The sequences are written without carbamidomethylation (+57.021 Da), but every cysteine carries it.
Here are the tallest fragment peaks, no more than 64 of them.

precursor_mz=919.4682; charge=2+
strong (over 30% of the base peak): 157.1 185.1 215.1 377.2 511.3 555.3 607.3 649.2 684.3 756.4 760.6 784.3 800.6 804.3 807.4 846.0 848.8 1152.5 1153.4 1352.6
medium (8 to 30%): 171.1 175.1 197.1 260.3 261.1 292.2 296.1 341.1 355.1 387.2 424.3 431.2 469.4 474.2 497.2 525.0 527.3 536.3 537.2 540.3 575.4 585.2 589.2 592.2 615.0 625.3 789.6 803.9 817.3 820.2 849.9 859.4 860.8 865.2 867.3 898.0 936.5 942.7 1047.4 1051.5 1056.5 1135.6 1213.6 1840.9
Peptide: ALLTSSITDESLTETEK
Confidence in the match: 99%
Modified residues: none; Monoisotopic mass: 1836.9204 Da; Intensity explained: 31%; Cleavages seen: 8 of 16; Protein: Methyltransferase type 11 (Tery_3753, Q10Y69)
Interpreted peaks:
a2 157.1
b2 185.1
y3 377.2
b6-H2O 555.3
y5-H2O 589.2
y5 607.3
y7 807.4
y8 936.5
y9 1051.5
y10-NH3 1135.6
y10 1152.5
y10 M+1 1153.4
b12-H2O 1213.6
y12 1352.6

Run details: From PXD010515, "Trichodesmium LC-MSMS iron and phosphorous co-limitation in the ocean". Biological source: Trichodesmium erythraeum IMS101. The sample: strain: IMS101. Proteolytic enzyme: trypsin. Tandem mass spectra were obtained on Orbitrap Fusion. MS2 resolution: low (0.5 m/z tolerance).